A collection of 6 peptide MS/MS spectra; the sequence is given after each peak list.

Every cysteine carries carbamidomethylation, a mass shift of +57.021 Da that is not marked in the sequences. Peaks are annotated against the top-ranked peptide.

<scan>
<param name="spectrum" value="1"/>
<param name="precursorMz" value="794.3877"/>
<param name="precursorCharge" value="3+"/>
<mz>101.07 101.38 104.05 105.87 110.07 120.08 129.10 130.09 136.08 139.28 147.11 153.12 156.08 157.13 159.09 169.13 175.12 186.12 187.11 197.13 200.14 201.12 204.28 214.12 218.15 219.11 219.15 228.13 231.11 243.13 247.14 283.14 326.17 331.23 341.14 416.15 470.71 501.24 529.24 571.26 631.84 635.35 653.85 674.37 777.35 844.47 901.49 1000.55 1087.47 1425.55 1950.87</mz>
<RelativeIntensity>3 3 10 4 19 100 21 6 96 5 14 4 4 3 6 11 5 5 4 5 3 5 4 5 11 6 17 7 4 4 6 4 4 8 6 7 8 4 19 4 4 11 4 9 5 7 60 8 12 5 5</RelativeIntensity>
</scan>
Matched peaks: 147.11 [y1 +K] | 218.15 [y2 +A] | 331.23 [y3 +L] | 674.37 [y6 +EDV] | 844.47 [y8 +GI] | 901.49 [y9 +G] | 1000.55 [y10 +V] | 416.15 [b3 +YDH] | 529.24 [b4 +L] | 470.71 [b8++] | 1087.47 [b9 +F] | 129.10 [y1-H2O] | 130.09 [y1-NH3] | 200.14 [y2-H2O] | 201.12 [y2-NH3] | 501.24 [a4] | 214.12 [internal VGG] | 219.11 [internal AF] | 228.13 [internal GGI] | 231.11 [internal MV] | 243.13 [internal IE] | 341.14 [internal PEN] | 104.05 [immonium M] | 110.07 [immonium H] | 120.08 [immonium F] | 136.08 [immonium Y]
Peptide call: YDHLPENAFYMVGGIEDVLAK (prob. 99%)
Elemental formula: C109H161N25O33S
Bond coverage: 11 of 20
Precursor neutral mass: 2380.141 Da

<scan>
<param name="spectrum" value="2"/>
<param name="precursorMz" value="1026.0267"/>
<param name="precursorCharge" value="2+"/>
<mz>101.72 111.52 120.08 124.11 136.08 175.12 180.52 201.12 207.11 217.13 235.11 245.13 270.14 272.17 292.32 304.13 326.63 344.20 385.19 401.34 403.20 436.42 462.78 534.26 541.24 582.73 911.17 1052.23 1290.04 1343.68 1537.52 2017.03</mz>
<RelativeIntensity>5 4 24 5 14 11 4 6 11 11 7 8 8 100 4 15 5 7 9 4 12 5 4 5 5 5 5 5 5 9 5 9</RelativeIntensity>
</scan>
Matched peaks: 175.12 [y1 +R] | 272.17 [y2 +P] | 534.26 [y4 +FD] | 1343.68 [y11] | 235.11 [b2 +SF] | 304.13 [b3-H2O] | 207.11 [a2] | 201.12 [internal SL] | 120.08 [immonium F]
Peptide call: SFSSLSVPELTQQLFDPR (prob. 90%)
Elemental formula: C92H143N23O30
Bond coverage: 5 of 17
Precursor neutral mass: 2050.039 Da

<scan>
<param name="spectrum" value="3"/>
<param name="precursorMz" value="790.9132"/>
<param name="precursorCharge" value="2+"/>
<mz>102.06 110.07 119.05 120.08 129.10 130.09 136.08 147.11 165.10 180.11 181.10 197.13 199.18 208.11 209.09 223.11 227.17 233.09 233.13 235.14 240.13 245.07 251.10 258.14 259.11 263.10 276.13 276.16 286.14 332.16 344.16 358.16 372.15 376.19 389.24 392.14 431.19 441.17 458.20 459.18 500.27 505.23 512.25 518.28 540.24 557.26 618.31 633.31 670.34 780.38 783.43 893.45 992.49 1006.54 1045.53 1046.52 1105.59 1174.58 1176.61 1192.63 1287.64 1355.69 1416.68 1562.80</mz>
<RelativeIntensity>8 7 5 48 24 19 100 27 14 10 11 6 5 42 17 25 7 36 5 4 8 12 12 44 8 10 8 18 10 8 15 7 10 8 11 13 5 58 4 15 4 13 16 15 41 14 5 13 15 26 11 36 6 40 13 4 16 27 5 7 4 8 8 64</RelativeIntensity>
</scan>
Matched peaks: 147.11 [y1 +K] | 276.16 [y2 +E] | 389.24 [y3 +I] | 518.28 [y4 +E] | 633.31 [y5 +D] | 780.38 [y6 +F] | 893.45 [y7 +L] | 1006.54 [y8 +I] | 1192.63 [y10 +SV] | 1355.69 [y11 +Y] | 129.10 [y1-H2O] | 130.09 [y1-NH3] | 258.14 [y2-H2O] | 500.27 [y4-H2O] | 208.11 [b2-H2O] | 209.09 [b2-NH3] | 372.15 [b3-NH3] | 458.20 [b4-H2O] | 459.18 [b4-NH3] | 670.34 [b6-H2O] | 783.43 [b7-H2O] | 1045.53 [b9-H2O] | 1046.52 [b9-NH3] | 1174.58 [b10-H2O] | 1287.64 [b11-H2O] | 199.18 [internal IL-CO] | 223.11 [internal YS-CO] | 227.17 [internal IL] | 233.09 [internal YS-H2O] | 245.07 [internal DE] | 251.10 [internal YS] | 263.10 [internal FD] | 358.16 [internal DEI] | 376.19 [internal LFD] | 392.14 [internal FDE] | 505.23 [internal LFDE] | 102.06 [immonium E] | 120.08 [immonium F] | 136.08 [immonium Y]
Peptide call: QPYSVILFDEIEK (prob. 99%)
Elemental formula: C74H113N15O23
Bond coverage: 10 of 12
Precursor neutral mass: 1579.812 Da

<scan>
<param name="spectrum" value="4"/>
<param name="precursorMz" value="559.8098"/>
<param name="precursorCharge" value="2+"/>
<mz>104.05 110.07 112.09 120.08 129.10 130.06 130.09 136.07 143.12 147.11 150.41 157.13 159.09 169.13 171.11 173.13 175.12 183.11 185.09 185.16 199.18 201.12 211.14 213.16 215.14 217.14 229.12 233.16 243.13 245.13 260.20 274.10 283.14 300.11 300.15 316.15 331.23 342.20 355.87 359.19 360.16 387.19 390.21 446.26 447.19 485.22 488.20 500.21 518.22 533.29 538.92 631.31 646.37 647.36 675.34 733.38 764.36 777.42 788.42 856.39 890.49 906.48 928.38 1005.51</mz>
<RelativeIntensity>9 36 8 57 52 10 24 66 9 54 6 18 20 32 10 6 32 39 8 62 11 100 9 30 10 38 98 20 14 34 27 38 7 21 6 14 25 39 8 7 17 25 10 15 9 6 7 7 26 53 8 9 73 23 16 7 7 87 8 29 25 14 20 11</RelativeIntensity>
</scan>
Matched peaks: 147.11 [y1 +K] | 260.20 [y2 +L] | 331.23 [y3 +A] | 446.26 [y4 +D] | 533.29 [y5 +S] | 646.37 [y6 +I] | 777.42 [y7 +M] | 890.49 [y8 +I] | 1005.51 [y9 +D] | 229.12 [b2 +ID] | 342.20 [b3 +I] | 129.10 [y1-H2O] | 130.09 [y1-NH3] | 201.12 [a2] | 274.10 [internal SDA] | 300.15 [internal DAL] | 316.15 [internal ISD] | 360.16 [internal DIM] | 387.19 [internal ISDA] | 447.19 [internal MISD] | 104.05 [immonium M]
Peptide call: IDIMISDALK (prob. 99%)
Elemental formula: C49H87N11O16S
Bond coverage: 9 of 9
Precursor neutral mass: 1117.605 Da

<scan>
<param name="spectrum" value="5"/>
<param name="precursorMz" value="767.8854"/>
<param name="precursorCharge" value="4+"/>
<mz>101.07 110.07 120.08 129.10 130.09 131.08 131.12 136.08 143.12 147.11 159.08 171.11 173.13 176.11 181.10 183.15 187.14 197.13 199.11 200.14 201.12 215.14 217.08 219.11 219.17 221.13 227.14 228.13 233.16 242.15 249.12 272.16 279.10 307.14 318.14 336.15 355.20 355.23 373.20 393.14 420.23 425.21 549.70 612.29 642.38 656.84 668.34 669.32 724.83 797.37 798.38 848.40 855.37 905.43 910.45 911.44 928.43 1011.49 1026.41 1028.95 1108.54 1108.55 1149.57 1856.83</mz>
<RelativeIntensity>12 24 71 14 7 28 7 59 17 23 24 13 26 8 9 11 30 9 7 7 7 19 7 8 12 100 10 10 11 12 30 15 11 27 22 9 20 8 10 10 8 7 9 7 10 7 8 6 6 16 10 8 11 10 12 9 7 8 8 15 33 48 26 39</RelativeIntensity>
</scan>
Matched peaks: 147.11 [y1 +K] | 668.34 [y5] | 797.37 [y6 +E] | 910.45 [y7 +I] | 1011.49 [y8 +T] | 1108.55 [y9 +P] | 612.29 [y10++ +D] | 159.08 [b2 +SA] | 272.16 [b3 +L] | 373.20 [b4 +T] | 129.10 [y1-H2O] | 130.09 [y1-NH3] | 355.20 [b4-H2O] | 131.08 [a2] | 355.23 [internal IQL] | 101.07 [immonium Q] | 110.07 [immonium H] | 120.08 [immonium F] | 136.08 [immonium Y]
Peptide call: SALTIQLIQSHFVDEYDPTIEDSYRK (prob. 90%)
Elemental formula: C137H210N34O46
Bond coverage: 10 of 25
Precursor neutral mass: 3067.512 Da

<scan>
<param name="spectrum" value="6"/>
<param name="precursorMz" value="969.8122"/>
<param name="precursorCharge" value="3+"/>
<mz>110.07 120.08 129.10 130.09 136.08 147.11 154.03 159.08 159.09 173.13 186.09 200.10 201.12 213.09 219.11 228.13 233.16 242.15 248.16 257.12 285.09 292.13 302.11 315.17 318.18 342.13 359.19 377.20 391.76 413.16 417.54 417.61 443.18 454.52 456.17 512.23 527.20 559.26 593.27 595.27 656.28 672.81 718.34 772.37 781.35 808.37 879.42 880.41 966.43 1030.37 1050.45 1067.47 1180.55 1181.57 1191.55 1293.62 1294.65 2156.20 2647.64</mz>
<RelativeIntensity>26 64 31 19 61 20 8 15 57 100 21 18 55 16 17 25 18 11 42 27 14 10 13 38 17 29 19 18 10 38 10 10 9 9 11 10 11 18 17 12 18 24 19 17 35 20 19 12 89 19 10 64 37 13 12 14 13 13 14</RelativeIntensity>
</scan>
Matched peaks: 147.11 [y1 +K] | 248.16 [y2 +T] | 377.20 [y3 +E] | 593.27 [y5 +SE] | 781.35 [y7 +ST] | 966.43 [y9 +GQ] | 1067.47 [y10 +T] | 1180.55 [y11 +L] | 1293.62 [y12 +I] | 201.12 [b2 +SI] | 315.17 [b3 +N] | 656.28 [b6 +PDE] | 129.10 [y1-H2O] | 130.09 [y1-NH3] | 359.19 [y3-H2O] | 1050.45 [y10-NH3] | 808.37 [b8-H2O] | 879.42 [b9-H2O] | 880.41 [b9-NH3] | 173.13 [a2] | 186.09 [internal QG] | 200.10 [internal GAA] | 213.09 [internal PD] | 228.13 [internal IN] | 242.15 [internal AVA] | 257.12 [internal QGA] | 342.13 [internal PDE] | 413.16 [internal PDEA] | 456.17 [internal NPDE] | 512.23 [internal PDEAV] | 136.08 [immonium Y]
Peptide call: SINPDEAVAYGAAVQGAILTGQSTSEETK (prob. 90%)
Elemental formula: C123H199N33O48
Bond coverage: 12 of 28
Precursor neutral mass: 2906.415 Da

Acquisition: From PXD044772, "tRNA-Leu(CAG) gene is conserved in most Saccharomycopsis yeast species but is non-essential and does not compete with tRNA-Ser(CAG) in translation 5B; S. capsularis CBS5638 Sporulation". Source organism: Saccharomycopsis capsularis. Enzyme: trypsin. The mass spectrometer was Q Exactive. The peak lists were processed by MaxQuant, which moves fragments of known charge to their 1+ m/z.